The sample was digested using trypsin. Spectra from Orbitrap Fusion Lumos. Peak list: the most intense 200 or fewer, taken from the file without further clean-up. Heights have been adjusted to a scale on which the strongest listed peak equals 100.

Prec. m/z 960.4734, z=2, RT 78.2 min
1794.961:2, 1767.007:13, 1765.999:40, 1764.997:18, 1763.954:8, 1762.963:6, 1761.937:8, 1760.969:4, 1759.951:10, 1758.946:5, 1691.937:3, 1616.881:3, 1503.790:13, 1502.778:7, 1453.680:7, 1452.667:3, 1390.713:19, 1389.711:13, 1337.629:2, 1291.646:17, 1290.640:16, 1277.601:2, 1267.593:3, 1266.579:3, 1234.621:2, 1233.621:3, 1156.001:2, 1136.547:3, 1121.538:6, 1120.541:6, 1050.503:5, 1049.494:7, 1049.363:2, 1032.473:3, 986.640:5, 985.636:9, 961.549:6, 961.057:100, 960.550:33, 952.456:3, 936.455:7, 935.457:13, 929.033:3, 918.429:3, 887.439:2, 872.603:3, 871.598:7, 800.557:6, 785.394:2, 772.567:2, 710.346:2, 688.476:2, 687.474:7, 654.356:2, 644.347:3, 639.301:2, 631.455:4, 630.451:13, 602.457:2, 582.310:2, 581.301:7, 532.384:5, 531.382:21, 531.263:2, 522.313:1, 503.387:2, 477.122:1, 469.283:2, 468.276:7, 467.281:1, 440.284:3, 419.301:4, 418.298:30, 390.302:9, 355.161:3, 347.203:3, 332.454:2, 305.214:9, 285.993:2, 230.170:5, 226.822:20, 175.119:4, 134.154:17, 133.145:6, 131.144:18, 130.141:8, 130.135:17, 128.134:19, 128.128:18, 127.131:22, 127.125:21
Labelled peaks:
mz,ion
175.119,y(1)
531.263,y(4)
644.347,y(5)
887.439,y(7)
1266.579,y(10)
1452.667,y(11)
468.276,b(1)
654.356,b(2)
785.394,b(3)
440.284,a(1)
305.214,whole tag
127.125,reporter
127.131,reporter
128.128,reporter
128.134,reporter
130.135,reporter
130.141,reporter
131.144,reporter
133.145,reporter
134.154,reporter
469.283,b(1) isotope
1267.593,y(10) isotope
Best candidate: [TMTpro]-YWMTFNEINNQR (probable)
Chemical formula: C80[13C]7H127N21[15N]2O24S | Calculated mass: 1918.9321 Da | Bonds covered: 7 of 11 | Neutral mass: 1918.932 Da | Order taken from the database: T4-F5, N6-E7, N9-Q11
Probably mixed in: [TMTpro]-LIVGLANPGAEYAATR (2+), giving y(3) 347.203, b(2) 531.382, y(5) 581.301, b(3) 630.451, b(4) 687.474, y(6) 710.346, b(5) 800.557, b(6) 871.598, y(9) 935.457, b(7) 985.636, y(10) 1049.494, y(11) 1120.541, y(12) 1233.621, y(13) 1290.640, y(14) 1389.711